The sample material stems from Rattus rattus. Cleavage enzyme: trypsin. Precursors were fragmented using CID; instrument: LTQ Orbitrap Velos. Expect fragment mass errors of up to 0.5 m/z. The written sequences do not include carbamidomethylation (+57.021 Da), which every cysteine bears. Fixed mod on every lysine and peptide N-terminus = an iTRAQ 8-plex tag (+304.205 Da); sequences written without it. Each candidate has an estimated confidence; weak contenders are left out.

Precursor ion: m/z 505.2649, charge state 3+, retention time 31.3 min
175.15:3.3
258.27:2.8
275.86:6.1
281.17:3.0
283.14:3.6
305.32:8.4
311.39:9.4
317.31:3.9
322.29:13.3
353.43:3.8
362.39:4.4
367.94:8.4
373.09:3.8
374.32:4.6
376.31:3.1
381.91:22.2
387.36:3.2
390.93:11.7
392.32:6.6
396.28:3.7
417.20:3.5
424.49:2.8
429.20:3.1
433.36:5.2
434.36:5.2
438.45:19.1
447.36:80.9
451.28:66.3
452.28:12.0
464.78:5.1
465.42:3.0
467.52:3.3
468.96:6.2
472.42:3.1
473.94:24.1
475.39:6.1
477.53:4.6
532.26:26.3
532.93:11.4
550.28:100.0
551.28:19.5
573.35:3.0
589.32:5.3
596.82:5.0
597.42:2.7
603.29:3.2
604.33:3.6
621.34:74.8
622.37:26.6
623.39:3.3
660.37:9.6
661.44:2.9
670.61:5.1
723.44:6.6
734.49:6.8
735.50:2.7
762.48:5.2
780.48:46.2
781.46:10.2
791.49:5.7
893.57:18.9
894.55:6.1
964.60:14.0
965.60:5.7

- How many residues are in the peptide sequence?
  Number of residues: 11.

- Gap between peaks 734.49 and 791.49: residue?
  The separation is 57.00, consistent with glycine (G) at residue mass 57.02.

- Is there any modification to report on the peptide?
  Affirmative: oxidation on M10.

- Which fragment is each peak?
  175.15 y1 +R
322.29 y2 +M[+15.9949]
451.28 y3 +E
550.28 y4 +V
621.34 y5 +A
311.39 y5^2+
734.49 y6 +L
367.94 y6^2+
791.49 y7 +G
396.28 y7^2+
392.32 b1 +S
723.44 b4 +TET
780.48 b5 +G
390.93 b5^2+
893.57 b6 +L
964.60 b7 +A
475.39 b2-H2O
762.48 b5-H2O
381.91 b5-H2O^2+
473.94 b7-H2O^2+
465.42 a2
438.45 b6-H2O^2+ or y8-NH3^2+
532.26 b8^2+ or y4-H2O
452.28 y3 13C
551.28 y4 13C
735.50 y6 13C
781.46 b5 13C
894.55 b6 13C
965.60 b7 13C

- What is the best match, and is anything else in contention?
  STETGLAVEM[+15.9949]R [probable]; else STETGIAVEM[+15.9949]R [unlikely]
I/L variants: identical fragment masses.

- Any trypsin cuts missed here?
  No site was missed.

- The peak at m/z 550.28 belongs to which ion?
  The peak at m/z 550.28 belongs to y4, i.e. the last 4 residues (VEMR), charge 1+.

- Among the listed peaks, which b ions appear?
  b1, b4, b5, b6 and b7.